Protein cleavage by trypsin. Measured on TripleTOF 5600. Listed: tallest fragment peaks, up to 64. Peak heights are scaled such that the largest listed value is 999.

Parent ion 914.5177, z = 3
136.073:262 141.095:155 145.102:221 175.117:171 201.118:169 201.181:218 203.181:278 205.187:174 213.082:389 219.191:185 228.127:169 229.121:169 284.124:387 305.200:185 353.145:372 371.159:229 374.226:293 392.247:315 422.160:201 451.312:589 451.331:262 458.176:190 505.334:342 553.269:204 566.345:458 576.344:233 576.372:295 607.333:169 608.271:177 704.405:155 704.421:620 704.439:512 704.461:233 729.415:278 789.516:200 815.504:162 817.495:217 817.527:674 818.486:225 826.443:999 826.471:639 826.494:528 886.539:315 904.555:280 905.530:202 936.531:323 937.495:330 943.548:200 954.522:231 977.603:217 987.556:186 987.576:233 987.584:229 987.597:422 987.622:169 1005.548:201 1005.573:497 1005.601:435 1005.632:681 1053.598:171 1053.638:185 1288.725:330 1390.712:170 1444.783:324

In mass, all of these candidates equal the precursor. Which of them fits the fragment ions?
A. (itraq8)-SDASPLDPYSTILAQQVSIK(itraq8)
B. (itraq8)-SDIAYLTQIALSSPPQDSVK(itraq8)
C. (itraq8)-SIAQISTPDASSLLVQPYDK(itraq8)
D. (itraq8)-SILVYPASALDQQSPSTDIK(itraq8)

The answer is C. How many b and y ions match? 2 for A, 2 for B, 14 for C and 4 for D.

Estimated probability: 99%
Peak assignments: 451.31 [y(1)], 566.35 [y(2)], 729.42 [y(3)], 826.47 [y(4)], 954.52 [y(5)], 1053.60 [y(6)], 392.25 [b(1)], 505.33 [b(2)], 576.37 [b(3)], 704.42 [b(4)], 817.50 [b(5)], 904.56 [b(6)], 1005.60 [b(7)], 1288.73 [b(10)], 936.53 [y(5)-H2O], 937.50 [y(5)-NH3], 886.54 [b(6)-H2O], 987.58 [b(7)-H2O], 1444.78 [b(12)-H2O], 789.52 [a(5)], 977.60 [a(7)], 284.12 [internal-PDA], 371.16 [internal-PDAS], 136.07 [immonium Y]